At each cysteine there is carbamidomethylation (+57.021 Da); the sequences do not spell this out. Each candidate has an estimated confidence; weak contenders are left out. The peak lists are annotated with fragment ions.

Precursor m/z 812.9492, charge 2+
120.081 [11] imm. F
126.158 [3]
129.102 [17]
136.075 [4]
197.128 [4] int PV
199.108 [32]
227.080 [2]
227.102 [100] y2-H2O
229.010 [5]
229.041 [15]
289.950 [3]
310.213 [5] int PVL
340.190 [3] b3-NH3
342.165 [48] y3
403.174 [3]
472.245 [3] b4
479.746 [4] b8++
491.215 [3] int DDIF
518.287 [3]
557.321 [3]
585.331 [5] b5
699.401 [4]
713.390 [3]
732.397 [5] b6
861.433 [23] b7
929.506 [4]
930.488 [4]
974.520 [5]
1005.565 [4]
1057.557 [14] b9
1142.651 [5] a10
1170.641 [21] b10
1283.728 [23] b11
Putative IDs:
1. KLDDIFEPVLIPEP	90%
Chemical formula: C77H121N15O23; Precursor error: +4.8 ppm; Cleavages seen: 8 of 13; Organism: Homo sapiens

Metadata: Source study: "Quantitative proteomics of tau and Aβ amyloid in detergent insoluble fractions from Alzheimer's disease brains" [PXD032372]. Taxon: Homo sapiens. The sample: material: frontal cortex; clinical group: Alzheimer's disease. The digest was prepared with Lys-N. The peptide ions were fragmented by HCD; the mass spectrometer was Orbitrap Eclipse.